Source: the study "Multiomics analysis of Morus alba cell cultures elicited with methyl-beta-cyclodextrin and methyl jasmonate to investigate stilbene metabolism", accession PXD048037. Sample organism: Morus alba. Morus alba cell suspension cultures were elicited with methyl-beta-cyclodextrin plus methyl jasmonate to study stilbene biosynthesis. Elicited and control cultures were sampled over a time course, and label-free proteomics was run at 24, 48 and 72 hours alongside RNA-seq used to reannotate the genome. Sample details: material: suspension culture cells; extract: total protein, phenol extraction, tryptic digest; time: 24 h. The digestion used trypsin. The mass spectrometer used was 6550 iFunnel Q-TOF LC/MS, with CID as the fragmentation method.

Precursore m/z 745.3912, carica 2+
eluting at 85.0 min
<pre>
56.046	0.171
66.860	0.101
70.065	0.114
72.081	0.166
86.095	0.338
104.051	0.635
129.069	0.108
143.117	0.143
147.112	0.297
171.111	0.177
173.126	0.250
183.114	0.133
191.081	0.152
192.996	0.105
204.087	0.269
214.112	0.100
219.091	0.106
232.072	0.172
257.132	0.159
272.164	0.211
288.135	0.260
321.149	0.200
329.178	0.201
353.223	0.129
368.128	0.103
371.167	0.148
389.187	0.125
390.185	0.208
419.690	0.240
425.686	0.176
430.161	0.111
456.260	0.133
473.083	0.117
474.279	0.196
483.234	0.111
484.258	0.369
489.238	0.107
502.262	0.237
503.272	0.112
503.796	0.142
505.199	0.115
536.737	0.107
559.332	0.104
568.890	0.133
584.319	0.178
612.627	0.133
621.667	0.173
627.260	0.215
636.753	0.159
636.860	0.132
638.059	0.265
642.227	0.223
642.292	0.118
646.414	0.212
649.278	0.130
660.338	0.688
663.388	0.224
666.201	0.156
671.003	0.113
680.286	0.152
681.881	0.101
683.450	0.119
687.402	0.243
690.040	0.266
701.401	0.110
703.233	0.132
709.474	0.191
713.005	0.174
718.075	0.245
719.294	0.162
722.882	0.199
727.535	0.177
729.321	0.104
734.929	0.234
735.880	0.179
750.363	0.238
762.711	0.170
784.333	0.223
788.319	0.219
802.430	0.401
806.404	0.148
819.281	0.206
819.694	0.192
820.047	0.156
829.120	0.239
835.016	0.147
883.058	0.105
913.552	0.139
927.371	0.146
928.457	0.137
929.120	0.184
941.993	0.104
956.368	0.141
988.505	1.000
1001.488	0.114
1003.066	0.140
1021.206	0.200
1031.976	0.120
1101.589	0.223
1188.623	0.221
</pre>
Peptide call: GIMSIWDQADLIK [99%]
PTMs: none | Elemental formula: C67H108N16O20S | Precursor error: +2.1 ppm | Bond coverage: 7 of 12 | Source protein: fructokinase (L484_002798, W9SXQ4) | Order not fixed by the main ion series: G1-I2, Q8-I12
Explained peaks:
86.095 L/I immonium
104.051 M immonium
143.117 a2+
147.112 y1+
171.111 b2+
371.167 b4-H2O+
389.187 b4+
484.258 b5-H2O+
502.262 b5+
660.338 y11++
687.402 y6+
802.430 y7+
988.505 y8+
1101.589 y9+
1188.623 y10+